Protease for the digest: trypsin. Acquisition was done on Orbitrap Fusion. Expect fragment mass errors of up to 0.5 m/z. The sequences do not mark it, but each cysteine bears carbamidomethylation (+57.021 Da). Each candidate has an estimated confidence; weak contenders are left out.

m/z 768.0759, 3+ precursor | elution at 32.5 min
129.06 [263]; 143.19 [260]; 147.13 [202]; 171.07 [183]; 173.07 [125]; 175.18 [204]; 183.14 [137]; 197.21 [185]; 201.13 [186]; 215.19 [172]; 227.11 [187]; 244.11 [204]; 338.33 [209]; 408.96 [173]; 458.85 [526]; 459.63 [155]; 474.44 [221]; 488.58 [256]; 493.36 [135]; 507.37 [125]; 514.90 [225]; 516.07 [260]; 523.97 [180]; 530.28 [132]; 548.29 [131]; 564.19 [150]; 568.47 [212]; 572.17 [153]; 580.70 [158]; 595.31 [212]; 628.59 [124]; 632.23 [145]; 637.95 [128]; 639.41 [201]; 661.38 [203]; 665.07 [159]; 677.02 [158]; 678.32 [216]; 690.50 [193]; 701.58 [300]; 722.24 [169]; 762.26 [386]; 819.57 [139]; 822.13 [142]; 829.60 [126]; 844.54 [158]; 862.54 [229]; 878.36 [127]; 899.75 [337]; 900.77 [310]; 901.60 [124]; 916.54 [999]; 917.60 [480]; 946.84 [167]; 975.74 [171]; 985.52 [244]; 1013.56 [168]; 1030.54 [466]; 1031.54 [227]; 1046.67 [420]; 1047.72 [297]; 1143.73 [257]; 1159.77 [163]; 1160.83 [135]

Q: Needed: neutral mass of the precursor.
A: 2301.206 Da, found by subtracting 1.00728 from the m/z and multiplying the difference by 3.

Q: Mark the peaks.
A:
175.18,y1+ +R
690.50,y6+
819.57,y7+ +E
916.54,y8+ +P
458.85,y8++
1030.54,y9+ +N
516.07,y9++
1143.73,y10+ +L
878.36,y16++
946.84,y17++ +H
701.58,y19+++ +PI
201.13,b2+ +EA
661.38,b6+
862.54,b8+ +SN
975.74,b9+ +I
488.58,b9++
1046.67,b10+ +A
523.97,b10++
1159.77,b11+ +I
580.70,b11++
1013.56,y9-NH3+
183.14,b2-H2O+
844.54,b8-H2O+
514.90,b10-H2O++
548.29,b5+ or y15+++
762.26,prec-H2O+++
917.60,y8+ iso1
1031.54,y9+ iso1
1047.72,b10+ iso1
1160.83,b11+ iso1

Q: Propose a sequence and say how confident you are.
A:
1. EAPIHISNIAILNPESNKADR (high, 99%)

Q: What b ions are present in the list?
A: b2, b6, b8, b9, b10 and b11.